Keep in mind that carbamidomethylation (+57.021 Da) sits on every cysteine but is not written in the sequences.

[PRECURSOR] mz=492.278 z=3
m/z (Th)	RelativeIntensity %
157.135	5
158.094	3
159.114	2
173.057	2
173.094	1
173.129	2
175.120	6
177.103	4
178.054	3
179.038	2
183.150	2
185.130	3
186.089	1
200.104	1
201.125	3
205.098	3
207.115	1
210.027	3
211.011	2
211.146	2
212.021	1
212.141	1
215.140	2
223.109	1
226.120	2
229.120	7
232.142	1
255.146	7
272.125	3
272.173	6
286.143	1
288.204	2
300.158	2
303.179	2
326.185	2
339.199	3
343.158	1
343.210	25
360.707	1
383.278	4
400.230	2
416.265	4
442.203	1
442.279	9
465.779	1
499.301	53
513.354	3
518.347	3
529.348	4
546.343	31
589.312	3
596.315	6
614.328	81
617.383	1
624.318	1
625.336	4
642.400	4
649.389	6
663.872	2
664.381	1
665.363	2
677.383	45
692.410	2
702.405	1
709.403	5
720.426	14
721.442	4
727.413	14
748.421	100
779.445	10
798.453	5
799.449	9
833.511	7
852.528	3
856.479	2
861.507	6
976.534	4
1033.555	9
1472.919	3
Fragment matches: y1 175.120 | y2 272.173 | y3 343.210 | y4 442.279 | y5 499.301 | y6 614.328 | y7 727.413 | y8 798.453 | b3 383.278 | b4 546.343 | b5 677.383 | b5++ 339.199 | b6 748.421 | b7 861.507 | b8 976.534 | b9 1033.555 | y1-NH3 158.094 | y2-NH3 255.146 | y3-NH3 326.185 | y6-H2O 596.315 | y7-H2O 709.403 | a4 518.347 | a5 649.389 | a6 720.426 | a7 833.511 | internal-AI-CO 157.135 | internal-DG 173.057 | internal-AI 185.130 | internal-ID-CO 201.125 | internal-ID 229.120 | internal-DGV 272.125 | internal-IDG 286.143 | internal-AID 300.158
Top hit: RLLYMAIDGVAPR
Assignment confidence: 99%
Modified residues: none | Elemental formula: C66H111N19O17S | Theoretical neutral mass: 1473.8126 Da | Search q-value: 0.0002 | Protein: 5'-3' exoribonuclease 2 (XRN2, Q9H0D6) | Residues: 96-108 | Species: Homo sapiens | Order not shown by the fragments: R1-L3

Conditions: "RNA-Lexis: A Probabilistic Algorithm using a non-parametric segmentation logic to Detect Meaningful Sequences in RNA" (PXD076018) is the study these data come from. The sample is from Homo sapiens. Proteins were subjected to digestion with trypsin. For these measurements the instrument was Orbitrap Exploris 480. Fragment peaks have been charge-reduced to 1+ wherever their charge could be determined.